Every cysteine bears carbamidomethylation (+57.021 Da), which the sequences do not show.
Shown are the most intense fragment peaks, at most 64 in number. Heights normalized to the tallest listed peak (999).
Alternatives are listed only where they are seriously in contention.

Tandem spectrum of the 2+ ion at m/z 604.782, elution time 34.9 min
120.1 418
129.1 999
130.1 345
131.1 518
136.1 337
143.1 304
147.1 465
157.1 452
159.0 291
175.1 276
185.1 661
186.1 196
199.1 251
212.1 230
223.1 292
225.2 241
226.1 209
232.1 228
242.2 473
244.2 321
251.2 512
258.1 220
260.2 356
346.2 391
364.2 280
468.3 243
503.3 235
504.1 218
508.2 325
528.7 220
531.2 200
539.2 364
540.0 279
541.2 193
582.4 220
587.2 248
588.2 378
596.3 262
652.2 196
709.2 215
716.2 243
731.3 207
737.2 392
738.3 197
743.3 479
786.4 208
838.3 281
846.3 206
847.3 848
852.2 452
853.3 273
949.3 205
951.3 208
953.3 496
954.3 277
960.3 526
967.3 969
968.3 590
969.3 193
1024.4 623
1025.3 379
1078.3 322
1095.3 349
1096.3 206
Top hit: LAATDNDFEGR
Conf.: high, 99%
Next best: none
Formula: C50H77N15O20
Intensity explained: 29%
Order not fixed by the main ion series: N6-D7, F8-E9
Interpreted peaks:
- 120.1: immonium F
- 157.1: a2
- 175.1: y1
- 185.1: b2
- 232.1: y2
- 468.3: y8-H2O++
- 508.2: y4
- 737.2: y6
- 738.3: y6 13C
- 852.2: y7
- 853.3: y7 13C
- 949.3: a9
- 953.3: y8
- 954.3: y8 13C
- 1024.4: y9
- 1025.3: y9 13C
- 1095.3: y10
- 1096.3: y10 13C

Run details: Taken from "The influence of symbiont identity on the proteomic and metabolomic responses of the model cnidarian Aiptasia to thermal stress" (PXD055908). Source organism: Exaiptasia diaphana. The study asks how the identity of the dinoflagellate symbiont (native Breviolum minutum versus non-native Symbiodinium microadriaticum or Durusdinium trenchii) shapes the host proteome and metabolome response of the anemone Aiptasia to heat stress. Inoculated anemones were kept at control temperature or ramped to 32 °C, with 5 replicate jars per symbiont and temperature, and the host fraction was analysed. The sample: material: host tissue fraction (symbionts removed). Protease used: trypsin. Mass spectrometer Orbitrap Fusion Lumos, fragmentation HCD. Fragment masses are of low resolution, good to about 0.5 m/z.